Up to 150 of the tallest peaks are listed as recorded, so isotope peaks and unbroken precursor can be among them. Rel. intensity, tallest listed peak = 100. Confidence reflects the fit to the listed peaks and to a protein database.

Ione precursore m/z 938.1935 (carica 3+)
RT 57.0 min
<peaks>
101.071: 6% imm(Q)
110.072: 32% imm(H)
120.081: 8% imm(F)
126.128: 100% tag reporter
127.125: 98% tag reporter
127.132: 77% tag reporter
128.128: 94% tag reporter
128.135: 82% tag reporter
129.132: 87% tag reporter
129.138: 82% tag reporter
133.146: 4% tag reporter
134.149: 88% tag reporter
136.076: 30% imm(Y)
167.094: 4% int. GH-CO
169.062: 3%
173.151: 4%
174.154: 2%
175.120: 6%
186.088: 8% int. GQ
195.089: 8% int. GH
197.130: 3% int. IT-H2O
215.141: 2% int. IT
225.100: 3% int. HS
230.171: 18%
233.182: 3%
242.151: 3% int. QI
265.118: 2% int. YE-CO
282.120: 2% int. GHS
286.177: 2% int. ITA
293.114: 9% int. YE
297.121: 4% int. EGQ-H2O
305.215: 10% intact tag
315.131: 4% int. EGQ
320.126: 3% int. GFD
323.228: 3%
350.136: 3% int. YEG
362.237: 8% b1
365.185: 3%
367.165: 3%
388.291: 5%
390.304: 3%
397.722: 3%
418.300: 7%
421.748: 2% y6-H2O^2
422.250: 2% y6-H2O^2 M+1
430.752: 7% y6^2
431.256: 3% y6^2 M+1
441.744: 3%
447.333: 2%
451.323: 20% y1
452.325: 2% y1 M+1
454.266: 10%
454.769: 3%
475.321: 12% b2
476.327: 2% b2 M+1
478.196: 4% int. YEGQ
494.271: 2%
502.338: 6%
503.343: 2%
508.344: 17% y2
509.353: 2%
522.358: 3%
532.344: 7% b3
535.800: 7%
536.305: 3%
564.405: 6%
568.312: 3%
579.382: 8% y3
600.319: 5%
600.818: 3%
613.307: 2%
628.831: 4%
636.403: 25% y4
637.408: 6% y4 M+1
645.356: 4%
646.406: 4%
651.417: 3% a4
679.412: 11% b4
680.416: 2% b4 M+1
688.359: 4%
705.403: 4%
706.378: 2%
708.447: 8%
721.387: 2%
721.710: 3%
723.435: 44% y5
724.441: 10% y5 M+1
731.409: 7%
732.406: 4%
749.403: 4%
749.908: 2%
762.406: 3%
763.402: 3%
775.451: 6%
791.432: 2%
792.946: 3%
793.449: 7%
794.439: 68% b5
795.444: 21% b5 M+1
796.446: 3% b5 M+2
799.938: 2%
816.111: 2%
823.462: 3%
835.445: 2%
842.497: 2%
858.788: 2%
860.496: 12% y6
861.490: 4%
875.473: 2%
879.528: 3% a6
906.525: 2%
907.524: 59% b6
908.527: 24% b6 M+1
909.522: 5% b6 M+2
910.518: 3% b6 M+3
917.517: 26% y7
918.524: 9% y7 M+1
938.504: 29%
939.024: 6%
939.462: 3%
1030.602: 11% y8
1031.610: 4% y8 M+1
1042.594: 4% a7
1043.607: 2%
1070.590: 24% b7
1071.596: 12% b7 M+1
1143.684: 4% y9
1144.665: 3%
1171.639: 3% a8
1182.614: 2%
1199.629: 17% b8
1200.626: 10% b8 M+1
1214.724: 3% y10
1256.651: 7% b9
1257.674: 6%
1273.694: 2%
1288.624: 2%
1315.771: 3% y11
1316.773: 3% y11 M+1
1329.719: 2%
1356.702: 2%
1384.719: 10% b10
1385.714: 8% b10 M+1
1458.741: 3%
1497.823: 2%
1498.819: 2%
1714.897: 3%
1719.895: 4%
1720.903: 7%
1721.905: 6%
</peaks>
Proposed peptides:
#1 [+304.2071]-GLGFDIYEGQITALLGHSGAGK[+304.2071] (0.99)
Mass error: +6.1 ppm | Intensity explained: 82% | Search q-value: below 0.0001 | From protein: ATP-binding cassette sub-family A member 9 (Abca9, Q8K449)

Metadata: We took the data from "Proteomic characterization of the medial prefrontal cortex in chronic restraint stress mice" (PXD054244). The biological material was derived from Mus musculus. The proteins had been digested by trypsin. Data were collected on Orbitrap Fusion Lumos.